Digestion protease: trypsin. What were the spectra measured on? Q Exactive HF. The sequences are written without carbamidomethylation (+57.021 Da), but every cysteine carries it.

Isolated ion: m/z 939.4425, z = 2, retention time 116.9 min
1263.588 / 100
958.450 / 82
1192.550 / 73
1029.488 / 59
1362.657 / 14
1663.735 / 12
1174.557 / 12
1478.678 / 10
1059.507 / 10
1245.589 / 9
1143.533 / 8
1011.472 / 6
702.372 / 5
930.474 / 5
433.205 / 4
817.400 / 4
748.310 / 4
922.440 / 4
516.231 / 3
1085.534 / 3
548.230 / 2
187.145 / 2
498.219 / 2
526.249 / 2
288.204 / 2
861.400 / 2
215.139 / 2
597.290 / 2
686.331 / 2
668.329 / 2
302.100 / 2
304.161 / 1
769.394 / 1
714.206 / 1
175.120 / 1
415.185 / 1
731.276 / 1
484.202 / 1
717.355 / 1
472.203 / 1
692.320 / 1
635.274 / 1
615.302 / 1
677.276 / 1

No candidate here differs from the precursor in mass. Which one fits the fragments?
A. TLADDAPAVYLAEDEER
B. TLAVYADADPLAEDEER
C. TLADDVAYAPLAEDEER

Answer: C
Matches (b and y ions) = 11 for A, 10 for B and 17 for C.

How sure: very strong
Fragment annotation: y1 at 175.120, a2 at 187.145, b2 at 215.139, int. ADD at 302.100, y2 at 304.161, int. LADD at 415.185, y3 at 433.205, b5-H2O at 498.219, b5 at 516.231, int. PLAED at 526.249, y4 at 548.230, b6-H2O at 597.290, b6 at 615.302, b7-H2O at 668.329, y5 at 677.276, b7 at 686.331, y6 at 748.310, y7 at 861.400, y8 at 958.450, y9-H2O at 1011.472, y9 at 1029.488, y10 at 1192.550, y11-H2O at 1245.589, y11 at 1263.588, y12 at 1362.657, y15 at 1663.735